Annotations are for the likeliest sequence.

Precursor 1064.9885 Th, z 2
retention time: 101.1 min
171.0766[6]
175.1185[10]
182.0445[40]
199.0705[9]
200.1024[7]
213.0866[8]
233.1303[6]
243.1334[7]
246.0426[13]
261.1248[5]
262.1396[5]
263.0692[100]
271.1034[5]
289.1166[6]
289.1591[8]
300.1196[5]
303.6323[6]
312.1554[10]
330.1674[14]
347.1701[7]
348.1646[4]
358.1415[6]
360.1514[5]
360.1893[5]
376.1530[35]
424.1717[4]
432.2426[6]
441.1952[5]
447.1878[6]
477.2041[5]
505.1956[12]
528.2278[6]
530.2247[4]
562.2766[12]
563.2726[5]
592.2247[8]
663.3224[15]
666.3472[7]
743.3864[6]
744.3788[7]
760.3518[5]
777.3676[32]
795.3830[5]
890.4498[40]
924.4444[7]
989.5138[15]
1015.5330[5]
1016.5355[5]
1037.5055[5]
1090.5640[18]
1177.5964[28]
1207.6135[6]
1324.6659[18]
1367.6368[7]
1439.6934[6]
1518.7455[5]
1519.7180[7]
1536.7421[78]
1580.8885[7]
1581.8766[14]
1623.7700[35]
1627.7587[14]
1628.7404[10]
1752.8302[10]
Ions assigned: y1 at 175.1185, b2-CH4SO at 199.0705, PD internal at 213.0866, M[+15.9949]L-CO internal at 233.1303, LE internal at 243.1334, M[+15.9949]L internal at 261.1248, b2 at 263.0692, y2 at 289.1591, SPD internal at 300.1196, b3-CH4SO at 312.1554, LES internal at 330.1674, b3-H2O at 358.1415, b3 at 376.1530, b4-CH4SO at 441.1952, SPDF internal at 447.1878, a4 at 477.2041, b4 at 505.1956, b5-CH4SO at 528.2278, y4 at 562.2766, b5 at 592.2247, y5 at 663.3224, y6 at 777.3676, y7 at 890.4498, y16-H2O 2+ at 924.4444, y8 at 989.5138, y9 at 1090.5640, y10 at 1177.5964, y11 at 1324.6659, y12 at 1439.6934, y13-H2O at 1518.7455, y13-NH3 at 1519.7180, y13 at 1536.7421, y14 at 1623.7700, y15 at 1752.8302
Assignment: DM[+15.9949]LESPDFSTVLNTC[+57.0215]LNR via the M+1 peak - 0.90
Share of listed intensity explained: 72% | Precursor neutral mass: 2127.962 Da (M+1 peak) | Stretches of unproven order: D1-M2, C15-L16

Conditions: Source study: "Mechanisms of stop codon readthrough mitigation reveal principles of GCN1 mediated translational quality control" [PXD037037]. The study's record names Caenorhabditis elegans and Homo sapiens. The protease used was trypsin. For these measurements the instrument was Q Exactive HF and fragmentation was done by HCD.